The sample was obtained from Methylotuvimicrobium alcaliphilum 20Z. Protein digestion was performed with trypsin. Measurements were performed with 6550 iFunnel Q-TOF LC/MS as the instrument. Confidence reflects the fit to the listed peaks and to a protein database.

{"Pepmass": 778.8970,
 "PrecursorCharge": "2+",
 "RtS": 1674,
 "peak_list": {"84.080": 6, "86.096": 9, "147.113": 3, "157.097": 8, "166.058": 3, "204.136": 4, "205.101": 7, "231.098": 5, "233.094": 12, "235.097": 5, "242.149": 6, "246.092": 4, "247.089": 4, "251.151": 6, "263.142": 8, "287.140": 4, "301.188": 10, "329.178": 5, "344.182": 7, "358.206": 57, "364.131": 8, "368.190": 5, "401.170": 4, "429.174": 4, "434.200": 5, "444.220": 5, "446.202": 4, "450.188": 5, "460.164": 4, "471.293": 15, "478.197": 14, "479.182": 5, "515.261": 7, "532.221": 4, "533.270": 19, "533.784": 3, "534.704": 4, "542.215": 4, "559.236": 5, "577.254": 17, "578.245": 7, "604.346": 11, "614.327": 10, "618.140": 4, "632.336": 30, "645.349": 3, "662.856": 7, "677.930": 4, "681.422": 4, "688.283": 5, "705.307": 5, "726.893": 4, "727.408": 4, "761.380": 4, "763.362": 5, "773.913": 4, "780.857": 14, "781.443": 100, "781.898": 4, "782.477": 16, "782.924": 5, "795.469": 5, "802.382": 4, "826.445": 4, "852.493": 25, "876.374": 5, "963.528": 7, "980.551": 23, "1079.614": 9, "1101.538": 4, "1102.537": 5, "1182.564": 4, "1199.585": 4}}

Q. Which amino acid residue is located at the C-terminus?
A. Lysine, symbol K.

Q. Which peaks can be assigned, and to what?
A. y1 147.113 | y2 204.136 | y3 301.188 | y4 358.206 | y5 471.293 | y7 681.422 | y9 795.469 | y10 852.493 | y11 980.551 | y12 1079.614 | y14++ 662.856 | b2 233.094 | b3 364.131 | b5 577.254 | b6 705.307 | b9 876.374 | b12 1199.585 | y11-NH3 963.528 | b4-H2O 460.164 | b5-H2O 559.236 | b6-NH3 688.283 | b12-NH3 1182.564 | a2 205.101 | immonium K-NH3 84.080 | immonium L/I 86.096

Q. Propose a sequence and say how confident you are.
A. TMMNVQGGGPIIGPGK (secure)